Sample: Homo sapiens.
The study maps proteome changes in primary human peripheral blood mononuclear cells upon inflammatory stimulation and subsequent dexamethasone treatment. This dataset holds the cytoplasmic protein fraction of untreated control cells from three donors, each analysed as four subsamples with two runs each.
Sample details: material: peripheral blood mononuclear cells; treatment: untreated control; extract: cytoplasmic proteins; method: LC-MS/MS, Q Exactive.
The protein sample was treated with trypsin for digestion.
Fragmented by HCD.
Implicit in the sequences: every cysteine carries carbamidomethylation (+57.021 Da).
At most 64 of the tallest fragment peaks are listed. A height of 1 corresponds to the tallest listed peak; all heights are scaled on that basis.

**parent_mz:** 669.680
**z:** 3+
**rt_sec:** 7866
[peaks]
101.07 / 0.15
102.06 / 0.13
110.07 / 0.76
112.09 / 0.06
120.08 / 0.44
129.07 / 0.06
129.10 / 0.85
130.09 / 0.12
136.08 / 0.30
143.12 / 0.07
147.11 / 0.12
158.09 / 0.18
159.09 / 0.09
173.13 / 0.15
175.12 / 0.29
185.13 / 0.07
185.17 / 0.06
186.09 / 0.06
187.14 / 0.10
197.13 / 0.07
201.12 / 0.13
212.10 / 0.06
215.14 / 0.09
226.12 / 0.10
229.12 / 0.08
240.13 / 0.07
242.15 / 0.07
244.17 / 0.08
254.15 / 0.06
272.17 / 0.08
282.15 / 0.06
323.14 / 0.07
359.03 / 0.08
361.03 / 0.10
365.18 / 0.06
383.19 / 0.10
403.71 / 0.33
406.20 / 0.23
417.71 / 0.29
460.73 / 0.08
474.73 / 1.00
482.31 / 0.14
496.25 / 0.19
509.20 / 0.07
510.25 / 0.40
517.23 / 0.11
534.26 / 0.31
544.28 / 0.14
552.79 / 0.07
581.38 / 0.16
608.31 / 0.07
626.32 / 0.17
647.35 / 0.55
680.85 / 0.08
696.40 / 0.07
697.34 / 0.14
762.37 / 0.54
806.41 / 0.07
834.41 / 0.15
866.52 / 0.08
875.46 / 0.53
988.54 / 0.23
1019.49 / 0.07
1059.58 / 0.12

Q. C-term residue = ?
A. Residue: arginine (R).

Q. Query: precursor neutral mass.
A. Using (m/z − 1.00728) × 3, the mass is 2006.018 Da.

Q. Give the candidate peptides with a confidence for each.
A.
* [Gln->pyro-Glu]-QGLTKDAHNALLDIQSSGR (confidence 0.99)

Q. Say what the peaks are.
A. [(101.07, "immonium Q"), (110.07, "immonium H"), (112.09, "immonium R-NH3"), (158.09, "y1-NH3"), (175.12, "y1"), (185.13, "AL internal"), (186.09, "NA internal"), (187.14, "LT-CO internal"), (197.13, "LT-H2O internal"), (201.12, "LD-CO internal"), (215.14, "LT internal"), (229.12, "LD internal"), (242.15, "IQ internal"), (254.15, "a3"), (282.15, "b3"), (365.18, "b4-H2O"), (383.19, "b4"), (406.20, "y4"), (417.71, "b8(2+)"), (474.73, "b9(2+)"), (510.25, "b10(2+)"), (517.23, "y5-NH3"), (534.26, "y5"), (608.31, "b6-H2O"), (626.32, "b6"), (647.35, "y6"), (680.85, "b13(2+)"), (762.37, "y7"), (806.41, "a8"), (834.41, "b8"), (875.46, "y8"), (988.54, "y9"), (1019.49, "b10"), (1059.58, "y10")]

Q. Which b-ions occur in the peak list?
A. b3, b4, b6, b8, b9, b10 and b13.

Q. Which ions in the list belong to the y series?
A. y1, y4, y5, y6, y7, y8, y9 and y10.

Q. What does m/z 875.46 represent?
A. The signal at m/z 875.46 corresponds to y8, namely the last 8 residues (LDIQSSGR), charge 1+.